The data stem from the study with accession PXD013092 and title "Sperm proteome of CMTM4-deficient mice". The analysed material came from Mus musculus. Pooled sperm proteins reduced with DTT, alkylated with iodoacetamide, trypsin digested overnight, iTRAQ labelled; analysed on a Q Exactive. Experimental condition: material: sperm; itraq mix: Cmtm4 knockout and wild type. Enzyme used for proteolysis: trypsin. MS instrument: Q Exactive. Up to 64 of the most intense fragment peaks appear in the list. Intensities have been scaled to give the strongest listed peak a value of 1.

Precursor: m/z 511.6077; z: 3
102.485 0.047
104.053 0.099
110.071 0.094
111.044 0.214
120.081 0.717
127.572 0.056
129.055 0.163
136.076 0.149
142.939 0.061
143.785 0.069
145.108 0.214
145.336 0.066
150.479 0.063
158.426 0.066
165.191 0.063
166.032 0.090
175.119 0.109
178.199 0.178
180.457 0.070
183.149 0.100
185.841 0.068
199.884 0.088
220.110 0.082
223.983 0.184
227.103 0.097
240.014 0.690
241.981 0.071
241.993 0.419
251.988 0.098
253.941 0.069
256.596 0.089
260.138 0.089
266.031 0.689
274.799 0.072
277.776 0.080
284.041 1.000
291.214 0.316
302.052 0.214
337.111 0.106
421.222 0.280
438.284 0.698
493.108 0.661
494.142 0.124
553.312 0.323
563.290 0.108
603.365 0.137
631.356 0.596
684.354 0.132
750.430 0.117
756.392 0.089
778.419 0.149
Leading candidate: (itraq4)-EFPLFAMDFK(itraq4)
Probability correct: 99%
Calculated monoisotopic mass: 1531.7989 Da
Protein: Cilia and flagella-associated protein 47 (Cfap47, A0A0G2JEB6)
Residues: 1079-1088
Precursor neutral mass: 1531.801 Da
What each peak is: 104.05 immonium M | 120.08 immonium F | 145.11 cleaved tag | 291.21 y1 | 421.22 b2 | 438.28 y2 | 553.31 y3 | 603.37 a4 | 631.36 b4 | 684.35 y4 | 750.43 a5 | 778.42 b5